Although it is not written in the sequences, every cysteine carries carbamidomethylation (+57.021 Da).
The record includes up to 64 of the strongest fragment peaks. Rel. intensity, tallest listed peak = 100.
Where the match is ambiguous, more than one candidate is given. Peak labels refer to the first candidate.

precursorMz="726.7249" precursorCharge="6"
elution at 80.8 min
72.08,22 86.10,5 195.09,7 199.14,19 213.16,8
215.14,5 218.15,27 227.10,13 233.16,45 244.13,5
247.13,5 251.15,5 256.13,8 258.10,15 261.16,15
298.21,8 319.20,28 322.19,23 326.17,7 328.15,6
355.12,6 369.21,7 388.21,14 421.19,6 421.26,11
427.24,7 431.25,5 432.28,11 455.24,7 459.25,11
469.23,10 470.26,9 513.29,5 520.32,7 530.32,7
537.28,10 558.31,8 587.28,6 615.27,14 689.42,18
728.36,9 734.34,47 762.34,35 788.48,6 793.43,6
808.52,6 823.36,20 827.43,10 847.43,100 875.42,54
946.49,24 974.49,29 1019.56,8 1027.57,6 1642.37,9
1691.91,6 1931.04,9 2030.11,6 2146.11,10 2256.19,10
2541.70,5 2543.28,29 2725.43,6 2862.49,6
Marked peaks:
Imm-V: 72.08
Imm-L/I: 86.10
GH internal: 195.09
VV internal: 199.14
LV internal: 213.16
LT internal: 215.14
y2: 218.15
PE internal: 227.10
a2: 233.16
IH internal: 251.15
PSA internal: 256.13
b2: 261.16
VVV internal: 298.21
y3: 319.20
AIH internal: 322.19
PEV internal: 326.17
TPE internal: 328.15
GHC internal: 355.12
PSAL internal: 369.21
IHH internal: 388.21
CFL internal: 421.19
y9-H2O^2: 421.26
a4: 427.24
y4: 432.28
b4: 455.24
AIHH internal: 459.25
PSALT internal: 470.26
b9^2: 537.28
y11-NH3^2: 558.31
b5: 615.27
y7: 689.42
a6: 734.34
b6: 762.34
y8: 788.48
a7: 847.43
b7: 875.42
a8: 946.49
b8: 974.49
y10: 1019.56
y18: 1931.04
y19: 2030.11
y21: 2256.19
y26: 2725.43
y27: 2862.49
ID: FLGHCFLVVVAIHHPSALTPEVHASLDKFLCAVGTVLTAK
How sure: fairly confident, 90%
Next best: none found
PTMs: only the fixed ones
Elemental formula: C201H316N52O52S2
Theoretical neutral mass: 4354.3123 Da
Share of listed intensity explained: 80%
Bonds covered: 18 of 39
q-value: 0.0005

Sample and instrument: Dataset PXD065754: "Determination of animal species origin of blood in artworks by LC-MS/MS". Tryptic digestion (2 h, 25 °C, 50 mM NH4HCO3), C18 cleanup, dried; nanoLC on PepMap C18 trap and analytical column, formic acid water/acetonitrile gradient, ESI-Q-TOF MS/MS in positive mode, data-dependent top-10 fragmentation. Recorded for this sample: extract: tryptic peptide digest. Cleaved with trypsin. Tandem mass spectra were obtained on timsTOF HT.